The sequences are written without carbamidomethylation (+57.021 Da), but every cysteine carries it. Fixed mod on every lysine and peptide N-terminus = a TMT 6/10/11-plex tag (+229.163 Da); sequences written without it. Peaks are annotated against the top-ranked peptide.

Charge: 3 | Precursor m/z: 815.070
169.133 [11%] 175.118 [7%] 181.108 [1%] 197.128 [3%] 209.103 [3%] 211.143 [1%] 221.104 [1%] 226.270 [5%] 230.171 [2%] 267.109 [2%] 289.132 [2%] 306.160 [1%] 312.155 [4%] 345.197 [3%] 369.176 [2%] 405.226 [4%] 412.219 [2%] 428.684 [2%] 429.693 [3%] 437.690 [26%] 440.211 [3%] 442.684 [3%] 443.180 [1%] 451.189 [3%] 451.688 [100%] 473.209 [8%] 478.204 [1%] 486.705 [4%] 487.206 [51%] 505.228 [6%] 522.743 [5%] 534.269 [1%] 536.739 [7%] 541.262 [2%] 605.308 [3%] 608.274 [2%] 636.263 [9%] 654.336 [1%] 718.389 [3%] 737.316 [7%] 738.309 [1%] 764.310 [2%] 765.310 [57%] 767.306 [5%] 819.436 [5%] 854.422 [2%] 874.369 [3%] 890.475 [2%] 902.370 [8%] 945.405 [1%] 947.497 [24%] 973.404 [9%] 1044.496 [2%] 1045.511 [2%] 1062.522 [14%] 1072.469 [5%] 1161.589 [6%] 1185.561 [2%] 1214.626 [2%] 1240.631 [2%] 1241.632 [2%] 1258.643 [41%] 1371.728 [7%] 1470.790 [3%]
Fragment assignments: y1 (175.118) | y2 (306.160) | y3 (405.226) | y4 (534.269) | y5 (605.308) | y6 (718.389) | y7 (819.436) | y8 (890.475) | y9 (947.497) | y10 (1062.522) | y11 (1161.589) | y12 (1258.643) | y13 (1371.728) | y14 (1470.790) | b1 (345.197) | b2 (505.228) | b3 (636.263) | b4 (765.310) | b5 (902.370) | b5 2+ (451.688) | b6 (973.404) | b6 2+ (487.206) | b7 (1072.469) | b7 2+ (536.739) | b8 (1185.561) | y2-NH3 (289.132) | y12-H2O (1240.631) | b5-H2O 2+ (442.684) | b6-H2O 2+ (478.204) | a3 (608.274) | a4 (737.316) | a5 (874.369) | a6 (945.405) | internal PV-CO (169.133) | internal HA-CO (181.108) | internal PV (197.128) | internal HA (209.103) | internal LP (211.143) | internal EH (267.109) | internal PVD (312.155) | internal PVDG (369.176) | internal PVDGA (440.211) | internal PVDGAT (541.262) | cleaved tag (230.171) | y12-H2O 13C (1241.632)
Ranked matches:
1. DCMEHAVLPVDGATLAEVMR | 99%
PTMs: only the fixed ones; Molecular formula: C100[13C]4H172N27[15N]O33S3; Calculated monoisotopic mass: 2442.1908 Da; Cleavages seen: 19 of 19; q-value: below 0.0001; Protein's organism: Homo sapiens; Observed mass: 2442.188 Da; Residues the ladder does not order: none

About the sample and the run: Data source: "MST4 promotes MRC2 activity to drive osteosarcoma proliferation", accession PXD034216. Source species: Homo sapiens. Recorded for this sample: strain: SaOS-2; material: osteosarcoma cells; tmt mix: MST4 overexpression and empty vector control, three replicates each. The peptides come from proteins digested with trypsin. Recorded with HCD fragmentation (instrument: Orbitrap Fusion).